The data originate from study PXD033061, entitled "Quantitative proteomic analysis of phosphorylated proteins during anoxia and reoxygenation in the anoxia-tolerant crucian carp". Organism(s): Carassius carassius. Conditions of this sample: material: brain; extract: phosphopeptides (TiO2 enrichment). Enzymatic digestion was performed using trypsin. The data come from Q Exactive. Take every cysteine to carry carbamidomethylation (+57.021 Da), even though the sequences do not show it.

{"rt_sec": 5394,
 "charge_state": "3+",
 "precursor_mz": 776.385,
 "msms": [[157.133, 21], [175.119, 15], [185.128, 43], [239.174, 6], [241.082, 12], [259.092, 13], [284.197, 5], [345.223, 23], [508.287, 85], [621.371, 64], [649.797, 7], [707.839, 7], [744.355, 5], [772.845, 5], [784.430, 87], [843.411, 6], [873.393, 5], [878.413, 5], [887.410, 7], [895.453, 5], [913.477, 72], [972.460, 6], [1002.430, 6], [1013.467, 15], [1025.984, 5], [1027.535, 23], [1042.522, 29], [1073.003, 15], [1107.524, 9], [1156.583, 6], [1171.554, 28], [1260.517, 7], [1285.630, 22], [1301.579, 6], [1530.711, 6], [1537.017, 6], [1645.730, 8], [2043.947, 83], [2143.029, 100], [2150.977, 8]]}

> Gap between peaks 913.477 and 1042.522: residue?
The gap comes to 129.045. The residue that fits is glutamate (E), residue mass 129.043.

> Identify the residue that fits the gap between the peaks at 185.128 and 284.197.
Spacing 99.069 -> valine (V), residue mass 99.068.

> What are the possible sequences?
LAVGGGVKDTEEEEEYIYAVR (99%)

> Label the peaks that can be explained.
m/z 2143.029: y19
m/z 784.430: y6
m/z 508.287: y4
m/z 2043.947: y18
m/z 913.477: y7
m/z 621.371: y5
m/z 185.128: b2
m/z 1042.522: y8
m/z 1171.554: y9
m/z 345.223: y3
m/z 1027.535: b11
m/z 1285.630: b13
m/z 157.133: a2
m/z 1013.467: y18-H2O++
m/z 175.119: y1
m/z 259.092: internal EE
m/z 241.082: internal EE-H2O
m/z 1107.524: y20++
m/z 1645.730: y13
m/z 887.410: y14++
m/z 707.839: b14++
m/z 1156.583: b12
m/z 1530.711: y12
m/z 284.197: b3
m/z 895.453: y7-H2O
m/z 878.413: y14-H2O++

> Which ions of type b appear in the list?
b2, b3, b11, b12, b13 and b14.

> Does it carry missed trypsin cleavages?
The sequence shows 1: after K8.

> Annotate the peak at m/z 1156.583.
m/z 1156.583 corresponds to b12, i.e. the first 12 residues (LAVGGGVKDTEE), charge 1+.

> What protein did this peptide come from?
Pre-mRNA-splicing factor ISY1 homolog (isy1, A0A6P6KW59, Carassius auratus), residues 197 to 217.